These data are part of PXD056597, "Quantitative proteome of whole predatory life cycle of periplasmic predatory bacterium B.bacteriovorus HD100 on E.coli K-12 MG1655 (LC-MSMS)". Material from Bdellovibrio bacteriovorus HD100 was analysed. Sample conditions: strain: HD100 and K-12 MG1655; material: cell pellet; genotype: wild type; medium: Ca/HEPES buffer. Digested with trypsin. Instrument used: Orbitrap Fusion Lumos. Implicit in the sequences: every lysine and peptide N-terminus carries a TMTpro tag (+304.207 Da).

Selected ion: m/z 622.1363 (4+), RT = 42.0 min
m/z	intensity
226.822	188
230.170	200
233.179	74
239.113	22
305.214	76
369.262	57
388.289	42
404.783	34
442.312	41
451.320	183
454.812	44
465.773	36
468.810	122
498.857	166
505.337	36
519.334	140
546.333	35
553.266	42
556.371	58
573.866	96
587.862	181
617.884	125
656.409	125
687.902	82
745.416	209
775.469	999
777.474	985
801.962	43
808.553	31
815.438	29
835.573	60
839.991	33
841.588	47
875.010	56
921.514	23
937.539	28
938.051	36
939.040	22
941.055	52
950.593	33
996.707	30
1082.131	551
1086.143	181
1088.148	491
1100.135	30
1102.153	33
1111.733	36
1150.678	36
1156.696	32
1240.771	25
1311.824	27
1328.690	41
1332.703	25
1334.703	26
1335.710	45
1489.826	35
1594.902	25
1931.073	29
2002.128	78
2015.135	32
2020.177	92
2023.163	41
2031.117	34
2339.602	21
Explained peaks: y1 +K = 451.320, y2(2+) +K = 442.312, y3 +L = 996.707, y3(2+) = 498.857, y4 +D = 1111.733, y4(2+) = 556.371, y5 +E = 1240.771, y6 +A = 1311.824, y6(2+) = 656.409, y8(2+) +TH = 775.469, y10(2+) +AQ = 875.010, b1(2+) +K = 369.262, b2 +A = 808.553, b2(2+) = 404.783, b3(2+) +Q = 468.810, b4(2+) +T = 519.334, b5(2+) +H = 587.862, b7(2+) +AE = 687.902, b8 +D = 1489.826, b8(2+) = 745.416, b9(2+) +L = 801.962, precursor-NH3(4+) = 617.884, TH internal = 239.113, intact tag = 305.214
Candidate sequences:
1. KAQTHAEDLKK (prob. 0.99)
PTMs: only the fixed ones; Formula: C86[13C]28H193N21[15N]8O30; Calculated monoisotopic mass: 2484.5170 Da; Precursor mass error: -0.4 ppm; Intensity explained: 42%; Backbone bonds with an ion: 10 of 10; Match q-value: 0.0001; Protein: ATP synthase subunit b (atpF, Q6MGM3); Species: Bdellovibrio bacteriovorus; Order not shown by the fragments: none